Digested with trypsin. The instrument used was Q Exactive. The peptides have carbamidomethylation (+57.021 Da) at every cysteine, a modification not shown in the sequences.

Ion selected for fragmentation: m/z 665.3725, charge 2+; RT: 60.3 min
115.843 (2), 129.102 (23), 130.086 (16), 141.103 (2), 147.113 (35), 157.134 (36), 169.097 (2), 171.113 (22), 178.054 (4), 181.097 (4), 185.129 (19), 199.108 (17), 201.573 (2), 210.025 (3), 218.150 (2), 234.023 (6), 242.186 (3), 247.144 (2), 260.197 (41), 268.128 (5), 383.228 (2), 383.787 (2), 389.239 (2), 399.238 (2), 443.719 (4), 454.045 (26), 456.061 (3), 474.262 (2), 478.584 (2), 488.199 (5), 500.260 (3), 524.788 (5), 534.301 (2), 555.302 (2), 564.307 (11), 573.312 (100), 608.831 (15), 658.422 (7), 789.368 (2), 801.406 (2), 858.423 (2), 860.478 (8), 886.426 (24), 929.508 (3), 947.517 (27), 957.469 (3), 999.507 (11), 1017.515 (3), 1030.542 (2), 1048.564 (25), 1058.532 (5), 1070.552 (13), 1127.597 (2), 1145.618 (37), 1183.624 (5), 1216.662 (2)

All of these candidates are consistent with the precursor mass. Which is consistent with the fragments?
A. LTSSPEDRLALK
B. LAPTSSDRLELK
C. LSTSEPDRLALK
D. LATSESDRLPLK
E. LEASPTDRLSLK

B
Series b and y, matched ions: 10 for A, 17 for B, 10 for C, 9 for D and 6 for E.

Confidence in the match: secure, 99%
Annotation:
- 129.10: y1-H2O
- 130.09: y1-NH3
- 141.10: internal-AP-CO
- 147.11: y1
- 157.13: a2
- 169.10: internal-AP
- 171.11: internal-PT-CO
- 181.10: internal-PT-H2O
- 185.13: b2
- 199.11: internal-PT
- 242.19: y2-H2O
- 260.20: y2
- 383.23: b4
- 389.24: y3
- 399.24: internal-RLE
- 474.26: y8++
- 488.20: internal-PTSSD
- 524.79: y9++
- 564.31: y10-H2O++
- 573.31: y10++
- 608.83: y11++
- 658.42: y5
- 860.48: y7
- 929.51: y8-H2O
- 947.52: y8
- 1048.56: y9
- 1070.55: b10
- 1127.60: y10-H2O
- 1145.62: y10
- 1183.62: b11
- 1216.66: y11